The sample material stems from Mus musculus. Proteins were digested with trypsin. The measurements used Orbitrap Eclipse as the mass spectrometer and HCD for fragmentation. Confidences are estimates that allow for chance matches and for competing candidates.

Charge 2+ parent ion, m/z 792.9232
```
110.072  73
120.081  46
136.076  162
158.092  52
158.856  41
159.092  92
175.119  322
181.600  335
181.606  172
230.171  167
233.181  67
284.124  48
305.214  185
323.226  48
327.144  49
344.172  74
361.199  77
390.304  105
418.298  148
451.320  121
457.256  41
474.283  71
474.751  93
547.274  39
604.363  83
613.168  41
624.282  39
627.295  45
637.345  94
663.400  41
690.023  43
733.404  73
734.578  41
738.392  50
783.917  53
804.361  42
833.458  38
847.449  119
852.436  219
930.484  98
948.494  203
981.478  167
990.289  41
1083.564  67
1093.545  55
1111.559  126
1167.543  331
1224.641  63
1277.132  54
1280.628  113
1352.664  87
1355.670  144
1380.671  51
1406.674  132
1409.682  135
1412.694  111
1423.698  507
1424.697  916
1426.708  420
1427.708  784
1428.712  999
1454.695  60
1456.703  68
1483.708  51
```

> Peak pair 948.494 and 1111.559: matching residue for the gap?
Subtraction gives 163.065, which matches the residue mass of tyrosine (Y) (163.063).

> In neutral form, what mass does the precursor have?
1583.832 Da, where the mass equals 2 times (m/z − 1.00728).

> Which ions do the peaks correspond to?
175.119 = y1; 361.199 = y2; 474.283 = y3; 637.345 = y4; 738.392 = y5; 852.436 = y6; 981.478 = y7; 1167.543 = y9; 418.298 = b1; 604.363 = b3; 733.404 = b4; 847.449 = b5; 948.494 = b6; 1111.559 = b7; 1224.641 = b8; 158.092 = y1-NH3; 344.172 = y2-NH3; 457.256 = y3-NH3; 930.484 = b6-H2O; 1093.545 = b7-H2O; 390.304 = a1; 1083.564 = a7; 783.917 = p-H2O^2; 136.076 = immonium Y; 159.092 = immonium W; 305.214 = cleaved tag

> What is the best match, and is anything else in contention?
* (+304.21)-LGEENTYLWR | very strong

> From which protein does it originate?
Solute carrier family 25 member 3 (Slc25a3, Q8VEM8), residues 147 to 156.

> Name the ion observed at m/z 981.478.
The ion at m/z 981.478 is y7, corresponding to the last 7 residues (ENTYLWR), charge 1+.

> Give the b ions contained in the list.
b1, b3, b4, b5, b6, b7 and b8.

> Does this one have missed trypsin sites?
No, none.